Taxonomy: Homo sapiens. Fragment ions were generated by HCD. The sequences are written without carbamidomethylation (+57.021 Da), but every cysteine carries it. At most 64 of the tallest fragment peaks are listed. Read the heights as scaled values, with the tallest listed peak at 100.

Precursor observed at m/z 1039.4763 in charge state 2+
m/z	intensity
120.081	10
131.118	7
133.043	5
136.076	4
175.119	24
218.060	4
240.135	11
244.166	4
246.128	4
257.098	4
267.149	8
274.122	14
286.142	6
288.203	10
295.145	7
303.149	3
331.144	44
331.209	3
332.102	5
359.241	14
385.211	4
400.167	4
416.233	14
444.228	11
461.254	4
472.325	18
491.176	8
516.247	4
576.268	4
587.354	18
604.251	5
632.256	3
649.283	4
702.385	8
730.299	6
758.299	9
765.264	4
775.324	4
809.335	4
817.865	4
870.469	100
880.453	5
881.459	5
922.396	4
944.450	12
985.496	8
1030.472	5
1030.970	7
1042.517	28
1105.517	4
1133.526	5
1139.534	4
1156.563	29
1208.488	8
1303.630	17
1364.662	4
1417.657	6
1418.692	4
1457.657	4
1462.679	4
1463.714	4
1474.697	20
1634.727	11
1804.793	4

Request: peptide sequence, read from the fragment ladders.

Precursor m/z 1039.4763, charge 2+, neutral mass 2076.938 Da.

y series, C-terminal residue first, counted from water plus a proton (19.018):
y1 175.119: +156.101 = R
y2 288.203: +113.084 = L/I
y3 359.241: +71.038 = A
y4 472.325: +113.084 = L/I
y5 587.354: +115.029 = D
y6 702.385: +115.031 = D
y8 870.469: +168.084 = a gap that fits A + P (order open)
y9 985.496: +115.027 = D
y10 1042.517: +57.021 = G
y11 1156.563: +114.046 = N
y12 1303.630: +147.067 = F
y14 1474.697: +171.067 = a gap that fits G + N (order open)
y15 1634.727: +160.030 = C(+57.02)
The whole peptide (MH+) lies 443.22 above the last y ion, matching an unresolved gap

From a start of one proton (1.007), the b ions read from the N-terminal end:
b2 274.122: +273.115 = a gap that fits C(+57.02) + L/I, or S + W (order open)
b3 331.144: +57.022 = G
b4 444.228: +113.084 = L/I
b ion 775.324: +331.096 = an unresolved gap
b ion 922.396: +147.072 = F
b ion 1208.488: +286.092 = an unresolved gap

Combined: <gap 273.115>GLC<gap 171.067>FNGD<gap 168.084>DDLALR. These steps give only the mass of each gap. Each L may be isoleucine.

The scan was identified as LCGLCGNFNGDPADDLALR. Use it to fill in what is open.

Gap 273.115 -> LC[+57.0215] (273.115)
Gap 171.067 -> GN (171.064)
Gap 168.084 -> PA (168.090)
Its calculated mass is 2076.936 Da, and the precursor gives 2076.938.

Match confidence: very high
Assigned peaks:
175.12  y1
288.20  y2
359.24  y3
472.33  y4
587.35  y5
702.39  y6
870.47  y8
985.50  y9
1042.52  y10
1156.56  y11
1303.63  y12
1474.70  y14
1634.73  y15
817.87  y15^2
274.12  b2
331.14  b3
444.23  b4
775.32  b7
922.40  b8
1208.49  b11
1139.53  y11-NH3
1457.66  y14-NH3
758.30  b7-NH3
246.13  a2
303.15  a3
416.23  a4
1030.47  prec-H2O^2
1030.97  prec-NH3^2
218.06  internal-CG
332.10  internal-CGN
491.18  internal-CGLC
120.08  F immonium
133.04  C(cam) immonium